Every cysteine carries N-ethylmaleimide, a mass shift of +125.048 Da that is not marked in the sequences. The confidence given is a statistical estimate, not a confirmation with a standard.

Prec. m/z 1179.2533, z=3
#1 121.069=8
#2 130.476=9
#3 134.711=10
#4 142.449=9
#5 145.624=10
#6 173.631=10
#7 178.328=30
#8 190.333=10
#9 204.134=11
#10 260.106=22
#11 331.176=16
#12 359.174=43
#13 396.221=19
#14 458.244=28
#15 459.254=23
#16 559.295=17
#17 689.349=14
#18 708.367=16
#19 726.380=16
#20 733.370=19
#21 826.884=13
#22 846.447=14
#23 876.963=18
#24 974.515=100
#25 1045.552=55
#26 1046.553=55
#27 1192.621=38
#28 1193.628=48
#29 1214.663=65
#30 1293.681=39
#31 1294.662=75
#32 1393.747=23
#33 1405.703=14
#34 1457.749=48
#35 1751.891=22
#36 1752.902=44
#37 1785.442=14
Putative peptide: GGAPLTQTPAGGGATGTQEGQAAVDQPTAVLTEEAVGK (60%)
Measured neutral mass: 3534.738 Da
Peak assignments: 1294.662 = b16, 1214.663 = y12, 1457.749 = y14, 733.370 = y7, 396.221 = b5, 708.367 = b8-H2O, 726.380 = b8, 1405.703 = y30^2+, 846.447 = y8, 204.134 = y2

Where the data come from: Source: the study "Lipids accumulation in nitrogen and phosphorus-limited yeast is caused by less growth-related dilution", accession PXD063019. The study's record names Yarrowia lipolytica and Rhodotorula toruloides. Recorded for this sample: strain: IFO0880; material: cells; method: label-free data-dependent acquisition, Orbitrap Fusion Lumos. Enzyme: trypsin. Ion dissociation was performed by HCD.